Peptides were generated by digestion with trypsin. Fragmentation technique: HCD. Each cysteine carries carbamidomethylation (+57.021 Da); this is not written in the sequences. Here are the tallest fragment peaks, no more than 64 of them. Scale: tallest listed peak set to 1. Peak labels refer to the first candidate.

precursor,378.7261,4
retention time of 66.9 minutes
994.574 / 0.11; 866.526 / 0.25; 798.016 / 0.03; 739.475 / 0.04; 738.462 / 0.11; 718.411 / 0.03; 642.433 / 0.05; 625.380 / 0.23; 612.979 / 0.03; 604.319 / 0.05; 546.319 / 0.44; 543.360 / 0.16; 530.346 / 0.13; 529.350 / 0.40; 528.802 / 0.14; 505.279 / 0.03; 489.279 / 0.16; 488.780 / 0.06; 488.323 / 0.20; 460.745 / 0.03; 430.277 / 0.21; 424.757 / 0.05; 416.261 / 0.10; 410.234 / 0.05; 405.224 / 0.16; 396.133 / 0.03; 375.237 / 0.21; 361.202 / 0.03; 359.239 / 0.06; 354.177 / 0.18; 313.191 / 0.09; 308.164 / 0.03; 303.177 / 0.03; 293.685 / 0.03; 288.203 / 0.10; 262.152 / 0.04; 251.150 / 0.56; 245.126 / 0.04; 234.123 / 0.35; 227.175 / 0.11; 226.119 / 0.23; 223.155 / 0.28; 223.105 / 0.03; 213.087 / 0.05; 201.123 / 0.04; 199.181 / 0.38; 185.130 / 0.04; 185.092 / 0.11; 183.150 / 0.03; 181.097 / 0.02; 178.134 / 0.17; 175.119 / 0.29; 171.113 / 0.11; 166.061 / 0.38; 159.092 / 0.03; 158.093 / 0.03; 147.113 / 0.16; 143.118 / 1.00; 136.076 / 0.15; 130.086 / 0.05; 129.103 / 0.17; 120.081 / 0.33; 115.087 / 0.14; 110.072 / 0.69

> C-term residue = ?
R = arginine.

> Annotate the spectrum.
y1 +R 175.119; y2 +S 262.152; y3 +L 375.237; y4 +L 488.323; y5 +H 625.380; y5++ 313.191; y6 +L 738.462; y7 +Q 866.526; y8 +Q 994.574; y9++ +P 546.319; y10+++ +H 410.234; b2 +GL 171.113; y1-NH3 158.093; y2-NH3 245.126; y7-H2O++ 424.757; y8-H2O++ 488.780; y8-NH3++ 489.279; a2 143.118; LL-CO internal 199.181; LS internal 201.123; LH-CO internal 223.155; PQ internal 226.119; LL internal 227.175; LH internal 251.150; PQQ internal 354.177; PQQLH internal 604.319; imm(H) 110.072

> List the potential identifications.
* GLLHPQQLHLLSR (99%)